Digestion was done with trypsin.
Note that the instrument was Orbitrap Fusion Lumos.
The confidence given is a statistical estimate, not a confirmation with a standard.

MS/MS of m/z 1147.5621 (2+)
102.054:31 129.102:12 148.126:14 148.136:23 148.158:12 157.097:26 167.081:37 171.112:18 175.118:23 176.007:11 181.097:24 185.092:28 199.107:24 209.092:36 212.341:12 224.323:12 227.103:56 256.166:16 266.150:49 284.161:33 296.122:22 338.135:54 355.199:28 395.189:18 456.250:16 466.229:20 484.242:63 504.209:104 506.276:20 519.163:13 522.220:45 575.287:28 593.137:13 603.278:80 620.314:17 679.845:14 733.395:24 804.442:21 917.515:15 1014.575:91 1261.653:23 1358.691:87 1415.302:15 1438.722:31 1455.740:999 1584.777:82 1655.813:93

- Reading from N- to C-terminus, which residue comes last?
  That is arginine (R).

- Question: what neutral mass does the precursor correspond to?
  2293.110 Da = 2 × (m/z − 1.00728).

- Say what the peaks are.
  1455.740 [y13], 1655.813 [y15], 1014.575 [y9], 1358.691 [y12], 1584.777 [y14], 484.242 [int. PSVAE], 227.103 [b2], 338.135 [b3-H2O], 266.150 [int. PSV-H2O], 522.220 [b5-H2O], 167.081 [int. PS-H2O], 209.092 [b2-H2O], 284.161 [int. PSV], 102.054 [a1], 1438.722 [y13-NH3], 355.199 [int. PSVA], 185.092 [int. PS], 157.097 [int. PS-CO], 733.395 [y6], 199.107 [a2], 175.118 [y1], 1261.653 [y11], 804.442 [y7], 506.276 [y4], 395.189 [int. AEPP], 171.112 [int. VA], 620.314 [y5], 917.515 [y8], 679.845 [y12 2+]

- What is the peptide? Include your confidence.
  EPEPSVAEPPSC[+57.0215]PLALNMSLR, probability 99%